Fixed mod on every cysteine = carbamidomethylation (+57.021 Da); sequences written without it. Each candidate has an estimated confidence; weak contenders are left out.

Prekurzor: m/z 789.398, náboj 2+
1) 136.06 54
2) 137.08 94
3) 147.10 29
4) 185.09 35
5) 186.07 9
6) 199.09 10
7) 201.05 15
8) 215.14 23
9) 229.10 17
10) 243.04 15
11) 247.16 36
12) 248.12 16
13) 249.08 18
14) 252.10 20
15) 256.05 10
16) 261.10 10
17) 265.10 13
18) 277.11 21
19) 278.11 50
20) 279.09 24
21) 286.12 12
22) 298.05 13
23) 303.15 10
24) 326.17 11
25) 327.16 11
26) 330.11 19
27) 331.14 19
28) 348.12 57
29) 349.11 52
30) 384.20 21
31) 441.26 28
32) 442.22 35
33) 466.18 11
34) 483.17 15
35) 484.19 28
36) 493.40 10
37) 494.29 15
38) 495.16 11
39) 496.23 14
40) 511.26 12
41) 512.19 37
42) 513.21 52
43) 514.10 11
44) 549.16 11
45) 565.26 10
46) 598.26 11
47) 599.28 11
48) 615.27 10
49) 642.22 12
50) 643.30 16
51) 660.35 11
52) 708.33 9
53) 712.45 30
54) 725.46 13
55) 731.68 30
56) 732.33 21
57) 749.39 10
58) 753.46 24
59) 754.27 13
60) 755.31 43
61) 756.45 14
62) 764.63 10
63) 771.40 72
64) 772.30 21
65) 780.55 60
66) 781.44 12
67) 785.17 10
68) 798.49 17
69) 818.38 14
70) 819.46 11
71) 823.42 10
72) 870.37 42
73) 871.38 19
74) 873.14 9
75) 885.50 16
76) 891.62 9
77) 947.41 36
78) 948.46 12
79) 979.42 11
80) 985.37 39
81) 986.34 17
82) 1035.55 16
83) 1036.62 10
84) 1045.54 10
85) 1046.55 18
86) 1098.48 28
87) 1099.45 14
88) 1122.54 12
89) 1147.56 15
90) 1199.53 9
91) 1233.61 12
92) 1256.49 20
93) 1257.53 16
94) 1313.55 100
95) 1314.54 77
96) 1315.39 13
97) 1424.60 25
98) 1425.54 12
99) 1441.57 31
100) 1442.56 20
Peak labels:
| m/z | ion |
|---|---|
| 185.09 | y1 |
| 256.05 | y2 |
| 384.20 | y3 |
| 513.21 | y4 |
| 642.22 | y5 |
| 755.31 | y6 |
| 870.37 | y7 |
| 985.37 | y8 |
| 493.40 | y8²⁺ |
| 1098.48 | y9 |
| 1199.53 | y10 |
| 1256.49 | y11 |
| 1313.55 | y12 |
| 1441.57 | y13 |
| 265.10 | b2 |
| 708.33 | b7 |
| 823.42 | b8 |
| 496.23 | y4-NH3 |
| 1424.60 | y13-NH3 |
| 247.16 | b2-H2O |
| 565.26 | a6 |
| 780.55 | precursor-H2O²⁺ |
| 514.10 | y4 13C |
| 756.45 | y6 13C |
| 871.38 | y7 13C |
| 986.34 | y8 13C |
| 1099.45 | y9 13C |
| 1257.53 | y11 13C |
| 1314.54 | y12 13C |
| 1425.54 | y13-NH3 13C |
| 1442.56 | y13 13C |
Match: K(+8)QGGTLDDLEEQAR(+10)
Probability: 0.99
Lower-ranked matches: none
Modifications: a heavy SILAC label on K1 and a heavy SILAC label on R14; Matched intensity: 37%; Bonds covered: 13 of 13; Protein's organism: Homo sapiens; Order not shown by the fragments: none

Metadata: Sample: Homo sapiens. Instrument | Orbitrap Fusion. Fragment masses are of low resolution, good to about 0.5 m/z.